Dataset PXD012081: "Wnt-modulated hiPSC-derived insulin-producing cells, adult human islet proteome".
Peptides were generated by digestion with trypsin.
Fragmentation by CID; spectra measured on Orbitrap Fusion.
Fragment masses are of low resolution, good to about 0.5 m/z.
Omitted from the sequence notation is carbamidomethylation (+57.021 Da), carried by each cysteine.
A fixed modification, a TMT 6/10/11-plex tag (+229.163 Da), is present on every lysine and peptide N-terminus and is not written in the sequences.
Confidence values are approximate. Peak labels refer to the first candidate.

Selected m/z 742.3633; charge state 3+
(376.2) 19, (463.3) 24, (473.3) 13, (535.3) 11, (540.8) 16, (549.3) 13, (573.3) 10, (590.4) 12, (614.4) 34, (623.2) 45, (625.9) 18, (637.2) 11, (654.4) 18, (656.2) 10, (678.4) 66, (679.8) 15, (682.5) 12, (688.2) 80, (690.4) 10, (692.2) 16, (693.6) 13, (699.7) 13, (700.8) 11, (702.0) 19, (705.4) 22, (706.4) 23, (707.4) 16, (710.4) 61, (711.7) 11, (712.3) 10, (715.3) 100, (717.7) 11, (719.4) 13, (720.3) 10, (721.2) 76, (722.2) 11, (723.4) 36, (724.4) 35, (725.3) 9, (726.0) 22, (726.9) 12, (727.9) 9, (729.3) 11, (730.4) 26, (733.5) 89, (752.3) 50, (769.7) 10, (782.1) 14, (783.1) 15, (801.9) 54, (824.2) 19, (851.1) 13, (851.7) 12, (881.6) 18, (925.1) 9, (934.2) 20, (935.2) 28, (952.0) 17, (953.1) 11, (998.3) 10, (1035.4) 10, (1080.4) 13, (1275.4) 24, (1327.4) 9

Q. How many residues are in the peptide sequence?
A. 15 residues long.

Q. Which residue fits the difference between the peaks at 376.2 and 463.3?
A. That is a gap of 87.1, so it matches serine (S) (residue mass 87.0).

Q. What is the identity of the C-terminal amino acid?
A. Lysine, symbol K.

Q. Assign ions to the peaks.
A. y1+ (376.2), y2+ (463.3), y3+ (623.2), y4+ (752.3), y7++ (573.3), y8++ (637.2), y12++ (851.1), b8+ (1080.4), b8++ (540.8), b9++ (614.4), b10++ (688.2), b12++ (801.9)

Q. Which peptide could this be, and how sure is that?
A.
- HSAGELQQM(+15.99)M(+15.99)VECSK (0.99)

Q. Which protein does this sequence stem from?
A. Carnitine O-palmitoyltransferase 2, mitochondrial (CPT2, P23786), residues 523 to 537.